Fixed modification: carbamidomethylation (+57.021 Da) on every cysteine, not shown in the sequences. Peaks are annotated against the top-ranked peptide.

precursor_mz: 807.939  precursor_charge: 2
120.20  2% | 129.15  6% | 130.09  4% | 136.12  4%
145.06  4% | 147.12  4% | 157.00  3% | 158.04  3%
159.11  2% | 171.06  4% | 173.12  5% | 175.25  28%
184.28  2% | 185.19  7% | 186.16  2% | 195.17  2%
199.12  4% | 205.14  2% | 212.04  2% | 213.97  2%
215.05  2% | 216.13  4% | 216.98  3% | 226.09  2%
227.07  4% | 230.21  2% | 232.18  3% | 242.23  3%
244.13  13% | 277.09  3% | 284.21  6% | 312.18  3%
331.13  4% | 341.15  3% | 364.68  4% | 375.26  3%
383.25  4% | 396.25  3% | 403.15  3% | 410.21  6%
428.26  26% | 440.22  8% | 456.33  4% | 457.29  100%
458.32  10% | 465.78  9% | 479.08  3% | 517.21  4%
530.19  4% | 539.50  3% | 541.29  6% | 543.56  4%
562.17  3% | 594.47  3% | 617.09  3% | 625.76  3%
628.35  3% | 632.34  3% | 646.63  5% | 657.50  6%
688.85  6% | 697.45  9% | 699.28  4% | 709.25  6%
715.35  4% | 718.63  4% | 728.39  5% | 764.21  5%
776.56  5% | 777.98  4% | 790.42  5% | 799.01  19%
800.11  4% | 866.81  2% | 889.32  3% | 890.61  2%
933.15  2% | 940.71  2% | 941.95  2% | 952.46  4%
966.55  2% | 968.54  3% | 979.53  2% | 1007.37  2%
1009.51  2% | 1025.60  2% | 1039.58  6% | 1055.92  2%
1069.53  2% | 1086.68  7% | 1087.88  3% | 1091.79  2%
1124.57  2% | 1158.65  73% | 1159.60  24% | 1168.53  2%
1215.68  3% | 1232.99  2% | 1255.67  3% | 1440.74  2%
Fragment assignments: F immonium 120.20; y1 175.25; b2 185.19; b3 284.21; b4 383.25; y4-NH3 440.22; y4 457.29; y4 isotope 458.32; b8-H2O 697.45; b8 715.35; y6 728.39; parent-H2O++ 799.01; b11-H2O 1025.60; b12 1158.65; b12 isotope 1159.60; y12-NH3 1215.68; b13 1255.67; b15 1440.74
Leading candidate: IAVVFGAGGDRDPGKR
ID confidence: 98%
Modifications: none; Formula: C70H115N23O21; Monoisotopic mass: 1613.8638 Da; Matched intensity: 49%; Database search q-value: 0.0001; Protein match: UDP-N-acetylmuramoyl-L-alanyl-D-glutamate--2,6-diaminopimelate ligase (murE, A0R021); Species: Mycolicibacterium smegmatis; Order taken from the database: I1-A2, F5-G8, G9-D10, R11-D12, G14-K15

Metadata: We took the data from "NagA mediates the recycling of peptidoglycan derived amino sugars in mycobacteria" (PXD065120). The material is from Mycolicibacterium smegmatis. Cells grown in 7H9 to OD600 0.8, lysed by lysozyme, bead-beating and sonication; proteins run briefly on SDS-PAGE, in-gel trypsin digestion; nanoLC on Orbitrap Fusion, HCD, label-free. Sample conditions: material: whole cells; medium: Middlebrook 7H9; time: mid-exponential phase (OD600 0.8); genotype: nagA deletion mutant. Protein cleavage by trypsin. Instrument for these spectra: Orbitrap Fusion. The fragment scans are low resolution (about ±0.5 m/z).